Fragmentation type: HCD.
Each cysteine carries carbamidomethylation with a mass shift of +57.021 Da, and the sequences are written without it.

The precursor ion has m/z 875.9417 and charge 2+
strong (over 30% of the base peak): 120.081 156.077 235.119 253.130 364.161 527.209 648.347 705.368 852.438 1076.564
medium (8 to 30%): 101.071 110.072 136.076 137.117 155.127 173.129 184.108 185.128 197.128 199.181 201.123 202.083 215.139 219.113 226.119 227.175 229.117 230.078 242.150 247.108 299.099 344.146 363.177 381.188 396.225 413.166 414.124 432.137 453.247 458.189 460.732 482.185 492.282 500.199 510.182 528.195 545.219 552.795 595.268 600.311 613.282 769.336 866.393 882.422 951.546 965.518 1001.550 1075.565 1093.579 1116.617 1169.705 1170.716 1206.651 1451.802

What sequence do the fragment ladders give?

From precursor m/z 875.9417 and charge 2+, the neutral mass comes to 1749.869 Da.

Beginning at water plus a proton (19.018), read the y ions from the C-terminus:
y1 156.077: +137.059 = H
y2 253.130: +97.053 = P
y3 381.188: +128.058 = Q
y? 648.347: +267.159 = a stretch of undetermined residues
y? 705.368: +57.021 = G
y? 852.438: +147.070 = F
y? 965.518: +113.080 = L/I
y? 1093.579: +128.061 = Q
Last y ion to whole peptide (MH+): 657.30 = a stretch of undetermined residues

b ions read from the N-terminal end; the starting point is a proton (1.007):
b2 229.117: +228.110 = a gap, perhaps D + L/I, or E + V, or M + P
b3 344.146: +115.029 = D
b4 458.189: +114.043 = N
b5 545.219: +87.030 = S

The complement of y 1093.579 lies 113.09 from b 545.219: L/I

Result: (228.110 Da)DNSLQLFG(267.159 Da)QPH, incomplete where a mass is shown. Each L may be isoleucine.

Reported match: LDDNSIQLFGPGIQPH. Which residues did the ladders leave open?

LD accounts for the 228.110 gap (calc. 228.111).
PGI accounts for the 267.159 gap (calc. 267.158).
Peptide mass: 1749.869 Da (calculated).

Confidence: 0.99
Labelled peaks: 101.071 (Imm-Q), 110.072 (Imm-H), 120.081 (Imm-F), 156.077 (y1), 201.123 (a2), 202.083 (int NS), 226.119 (int QP), 229.117 (b2), 230.078 (int DN), 235.119 (y2-H2O), 242.150 (int IQ), 253.130 (y2), 344.146 (b3), 363.177 (y3-H2O), 364.161 (y3-NH3), 381.188 (y3), 396.225 (int PGIQ), 432.137 (int DDNS), 458.189 (b4), 527.209 (b5-H2O), 528.195 (b5-NH3), 545.219 (b5), 648.347 (y6), 705.368 (y7), 769.336 (b7-NH3), 852.438 (y8), 882.422 (b8-NH3), 965.518 (y9), 1093.579 (y10)